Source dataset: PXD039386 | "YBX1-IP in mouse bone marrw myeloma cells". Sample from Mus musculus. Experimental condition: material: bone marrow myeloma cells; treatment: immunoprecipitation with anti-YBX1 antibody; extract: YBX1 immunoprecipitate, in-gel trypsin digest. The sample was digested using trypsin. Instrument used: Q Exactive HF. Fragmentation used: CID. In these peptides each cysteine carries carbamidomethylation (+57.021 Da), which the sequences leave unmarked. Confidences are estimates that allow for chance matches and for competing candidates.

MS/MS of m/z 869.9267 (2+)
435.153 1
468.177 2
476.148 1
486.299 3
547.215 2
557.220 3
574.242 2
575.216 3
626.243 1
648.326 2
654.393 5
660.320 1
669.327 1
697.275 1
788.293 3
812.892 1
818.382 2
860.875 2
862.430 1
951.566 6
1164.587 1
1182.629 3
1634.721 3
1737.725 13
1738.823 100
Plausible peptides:
#1 [Gln->pyro-Glu]-QESTGACAPSLPAPNKK | fairly high, 90%
Elemental formula: C73H119N21O26S
Calculated mass: 1737.8356 Da
Mass error: +1.9 ppm
Share of listed intensity explained: 16%
Bonds covered: 4 of 16
Protein match: Cingulin-like protein 1 (Cgnl1, Q6AW69)
Taxon: Mus musculus
Precursor neutral mass: 1737.839 Da
Order not shown by the fragments: Q1-A6, C7-A8, P9-L11, P12-A13, P14-K17
Identified fragments: 486.299: y4; 654.393: y6; 951.566: y9; 1182.629: y11; 557.220: b6; 788.293: b8; 468.177: b5-H2O